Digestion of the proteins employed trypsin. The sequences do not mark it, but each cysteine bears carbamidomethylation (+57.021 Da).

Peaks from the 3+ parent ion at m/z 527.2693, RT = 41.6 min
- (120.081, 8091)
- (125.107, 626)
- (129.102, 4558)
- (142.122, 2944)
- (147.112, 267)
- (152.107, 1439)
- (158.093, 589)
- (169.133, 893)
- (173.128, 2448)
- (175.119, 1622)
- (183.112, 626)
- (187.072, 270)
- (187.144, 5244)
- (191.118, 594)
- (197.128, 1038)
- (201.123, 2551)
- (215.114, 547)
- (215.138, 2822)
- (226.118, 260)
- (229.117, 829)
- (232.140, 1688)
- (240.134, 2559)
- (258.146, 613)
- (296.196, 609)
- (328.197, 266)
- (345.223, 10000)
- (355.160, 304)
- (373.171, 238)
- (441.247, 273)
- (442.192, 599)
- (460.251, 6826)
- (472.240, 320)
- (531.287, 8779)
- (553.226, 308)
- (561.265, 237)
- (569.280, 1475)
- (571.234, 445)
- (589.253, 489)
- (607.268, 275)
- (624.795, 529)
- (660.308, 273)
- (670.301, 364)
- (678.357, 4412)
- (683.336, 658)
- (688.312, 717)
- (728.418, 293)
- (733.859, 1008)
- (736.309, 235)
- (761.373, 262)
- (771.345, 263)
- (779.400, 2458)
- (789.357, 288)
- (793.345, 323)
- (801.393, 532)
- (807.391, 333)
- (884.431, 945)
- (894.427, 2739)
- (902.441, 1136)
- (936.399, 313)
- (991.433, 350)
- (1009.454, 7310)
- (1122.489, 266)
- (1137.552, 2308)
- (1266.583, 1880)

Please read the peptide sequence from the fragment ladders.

Precursor at m/z 527.2693 and 3+, hence neutral mass 1578.786 Da.

From a start of water plus a proton (19.018), the y ions read from the C-terminal end:
y1 175.119: +156.101 = R
y2 232.140: +57.021 = G
y3 345.223: +113.083 = L/I
y4 460.251: +115.028 = D
y5 531.287: +71.036 = A
y6 678.357: +147.070 = F
y7 779.400: +101.043 = T
y8 894.427: +115.027 = D
y9 1009.454: +115.027 = D
y10 1137.552: +128.098 = K
y11 1266.583: +129.031 = E
Between the last y ion and the whole peptide (MH+): 313.21 = a stretch of undetermined residues

b series read N-terminus first; origin at a proton (1.007):
b2 215.138: +214.131 = tentatively L/I + T, order unknown
b? 801.393: +586.255 = a stretch of undetermined residues
b? 902.441: +101.048 = T

Joining the ladders at b 215.138 and y 1266.583: 99.08 = V

The steps fix [214.131]VEKDDTFADLGR, where a mass stands for residues that they leave open. Mass does not tell L from I, so L stands for either.

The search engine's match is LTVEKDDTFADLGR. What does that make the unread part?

214.131 = LT (calculated 214.132)
Whole peptide: calculated 1578.789 Da, measured 1578.786.

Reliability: firm, 99%
Peaks accounted for: imm. F 120.081, y1-NH3 158.093, int TV-CO 173.128, y1 175.119, int TV-H2O 183.112, int AD 187.072, a2 187.144, b2-H2O 197.128, int TV 201.123, y2-NH3 215.114, b2 215.138, int VE 229.117, y2 232.140, int EK-H2O 240.134, int EK 258.146, b3-H2O 296.196, y3-NH3 328.197, y3 345.223, int EKD-H2O 355.160, int EKD 373.171, y4 460.251, int VEKD 472.240, y5 531.287, y10²⁺ 569.280, y11-H2O²⁺ 624.795, y6 678.357, y12²⁺ 683.336, y13²⁺ 733.859, y7 779.400, b7 801.393, b8-H2O 884.431, y8 894.427, b8 902.441, y9-H2O 991.433, y9 1009.454, y10 1137.552, y11 1266.583